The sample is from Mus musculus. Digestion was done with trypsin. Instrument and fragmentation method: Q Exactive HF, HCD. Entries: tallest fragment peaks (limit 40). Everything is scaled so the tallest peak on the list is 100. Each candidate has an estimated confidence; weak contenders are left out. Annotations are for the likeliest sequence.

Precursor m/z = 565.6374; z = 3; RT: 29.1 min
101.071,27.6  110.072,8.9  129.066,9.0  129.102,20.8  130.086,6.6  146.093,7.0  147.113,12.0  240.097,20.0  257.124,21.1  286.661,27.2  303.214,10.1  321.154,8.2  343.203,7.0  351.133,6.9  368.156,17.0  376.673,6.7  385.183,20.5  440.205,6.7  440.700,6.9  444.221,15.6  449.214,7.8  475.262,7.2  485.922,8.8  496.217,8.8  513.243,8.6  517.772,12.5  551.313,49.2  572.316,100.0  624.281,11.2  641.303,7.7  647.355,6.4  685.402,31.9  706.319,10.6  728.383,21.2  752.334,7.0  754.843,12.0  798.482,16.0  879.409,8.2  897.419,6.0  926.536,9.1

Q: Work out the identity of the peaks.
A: 147.11 (y1+ +K); 303.21 (y2+ +R); 475.26 (y4+ +GD); 572.32 (y5+ +P); 286.66 (y5++); 685.40 (y6+ +L); 343.20 (y6++); 798.48 (y7+ +I); 926.54 (y8+ +Q); 257.12 (b2+ +QQ); 385.18 (b3+ +Q); 513.24 (b4+ +Q); 641.30 (b5+ +Q); 897.42 (b7+ +QQ); 129.10 (y1-H2O+); 130.09 (y1-NH3+); 647.36 (y11-NH3++); 240.10 (b2-NH3+); 368.16 (b3-NH3+); 496.22 (b4-NH3+); 752.33 (b6-NH3+); 879.41 (b7-H2O+); 101.07 (a1+)

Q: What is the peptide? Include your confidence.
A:
* QQQQQQQILPGDRK: confident